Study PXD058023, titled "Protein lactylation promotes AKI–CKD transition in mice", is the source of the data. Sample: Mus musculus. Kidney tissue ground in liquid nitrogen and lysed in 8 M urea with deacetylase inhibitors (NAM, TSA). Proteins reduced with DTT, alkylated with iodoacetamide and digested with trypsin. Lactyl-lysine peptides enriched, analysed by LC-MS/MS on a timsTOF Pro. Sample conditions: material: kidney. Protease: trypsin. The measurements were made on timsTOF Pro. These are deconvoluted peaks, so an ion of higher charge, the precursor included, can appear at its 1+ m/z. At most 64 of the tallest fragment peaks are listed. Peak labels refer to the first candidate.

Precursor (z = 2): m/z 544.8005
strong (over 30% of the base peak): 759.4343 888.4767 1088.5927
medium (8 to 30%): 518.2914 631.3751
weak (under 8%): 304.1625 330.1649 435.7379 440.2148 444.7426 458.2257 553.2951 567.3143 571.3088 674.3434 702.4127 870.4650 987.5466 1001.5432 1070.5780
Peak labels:
304.1625 → y2 +ER
518.2914 → y3 +K[hydroxyisobutyryl]
631.3751 → y4 +L
702.4127 → y5 +A
759.4343 → y6 +G
888.4767 → y7 +E
444.7426 → y7^2
987.5466 → y8 +V
330.1649 → b3 +TVE
458.2257 → b5 +GA
571.3088 → b6 +L
870.4650 → y7-18
435.7379 → y7-18^2
440.2148 → b5-18
553.2951 → b6-18
1088.5927 → precursor
ID: TVEGALK[hydroxyisobutyryl]ER
Confidence: very likely, 90%
Modified residues: hydroxyisobutyrylation on K7
Elemental formula: C46H81N13O17
Precursor error: -0.8 ppm
Explained intensity: 96%
Bonds covered: 7 of 8
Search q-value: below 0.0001
Source protein: MICOS complex subunit Mic60 (Immt, Q8CAQ8)
Species: Mus musculus
Neutral mass: 1087.586 Da